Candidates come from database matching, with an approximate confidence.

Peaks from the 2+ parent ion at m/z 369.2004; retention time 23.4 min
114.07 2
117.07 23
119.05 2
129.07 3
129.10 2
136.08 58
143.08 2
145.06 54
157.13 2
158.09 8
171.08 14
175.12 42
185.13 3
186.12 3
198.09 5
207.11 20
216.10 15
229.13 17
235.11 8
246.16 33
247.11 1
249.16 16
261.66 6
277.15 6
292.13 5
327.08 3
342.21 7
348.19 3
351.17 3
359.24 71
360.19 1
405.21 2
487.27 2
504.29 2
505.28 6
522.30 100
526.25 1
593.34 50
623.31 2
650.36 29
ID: SGAYIAR
P(correct): 99%
Formula: C32H52N10O10 | Theoretical neutral mass: 736.3868 Da | Precursor error: -0.7 ppm | Share of listed intensity explained: 94% | Bond coverage: 6 of 6
Explained peaks:
y1	175.12
y2	246.16
y3	359.24
y4	522.30
y4^2	261.66
y5	593.34
y6	650.36
b2	145.06
b3	216.10
y1-NH3	158.09
y2-NH3	229.13
y3-NH3	342.21
y4-H2O	504.29
y4-NH3	505.28
b3-H2O	198.09
a2	117.07
prec-H2O^2	360.19
int. GA	129.07
int. IA-CO	157.13
int. IA	185.13
int. AY-CO	207.11
int. AY	235.11
int. YI-CO	249.16
int. YI	277.15
int. GAY	292.13
int. AYI	348.19
int. GAYI	405.21
imm(Y)	136.08

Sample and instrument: The sample was sourced from Chlamydomonas reinhardtii. Soluble secretome of mating Chlamydomonas reinhardtii gametes (plus and minus mixed) was analysed to find proteases and cleaved extracellular matrix proteins such as pherophorins. Proteins were fractionated by SDS-PAGE gel slices and identified by LC-MS/MS. Runs are replicate secretome preparations without a comparison between conditions. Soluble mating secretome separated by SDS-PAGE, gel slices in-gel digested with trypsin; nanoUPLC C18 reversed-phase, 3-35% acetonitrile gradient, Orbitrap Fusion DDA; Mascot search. Recorded for this sample: material: soluble secretome of mating gametes; extract: SDS-PAGE gel slice, tryptic digest. Digestion enzyme: trypsin. Measurements were performed with Orbitrap Fusion as the instrument.